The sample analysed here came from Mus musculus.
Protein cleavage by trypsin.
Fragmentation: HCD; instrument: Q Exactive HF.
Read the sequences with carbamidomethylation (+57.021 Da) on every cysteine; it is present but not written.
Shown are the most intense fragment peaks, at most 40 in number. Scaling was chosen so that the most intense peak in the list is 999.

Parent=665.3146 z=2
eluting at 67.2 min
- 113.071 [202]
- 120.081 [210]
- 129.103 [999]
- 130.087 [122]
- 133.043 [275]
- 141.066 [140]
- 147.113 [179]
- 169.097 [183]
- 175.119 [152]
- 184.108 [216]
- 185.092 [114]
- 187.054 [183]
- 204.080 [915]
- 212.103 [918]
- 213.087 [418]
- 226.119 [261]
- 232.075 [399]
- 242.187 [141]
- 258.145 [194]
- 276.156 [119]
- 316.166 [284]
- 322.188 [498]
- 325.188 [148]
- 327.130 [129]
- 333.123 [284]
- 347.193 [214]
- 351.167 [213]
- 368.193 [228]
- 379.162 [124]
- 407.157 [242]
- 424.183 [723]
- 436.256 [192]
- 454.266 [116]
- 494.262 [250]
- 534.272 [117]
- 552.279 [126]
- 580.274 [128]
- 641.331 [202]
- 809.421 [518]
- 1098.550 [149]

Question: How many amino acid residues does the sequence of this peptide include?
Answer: The peptide is 12 residues long.

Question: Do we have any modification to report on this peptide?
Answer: No, there is none to report.

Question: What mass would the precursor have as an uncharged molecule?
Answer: Neutral mass = 2 × (m/z − 1.00728) = 1328.615 Da.

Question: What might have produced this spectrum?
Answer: CATSTPAFFAEK
Reliability: high, 99%
Alternatives: none

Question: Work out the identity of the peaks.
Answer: y1+ (147.113), y2+ (276.156), y3+ (347.193), y4+ (494.262), y5+ (641.331), y7+ (809.421), y10+ (1098.550), b2+ (232.075), b3+ (333.123), y1-H2O+ (129.103), y1-NH3+ (130.087), y2-H2O+ (258.145), a1+ (133.043), a2+ (204.080), int(PAF) (316.166), int(PAFFA) (534.272), imm. F (120.081)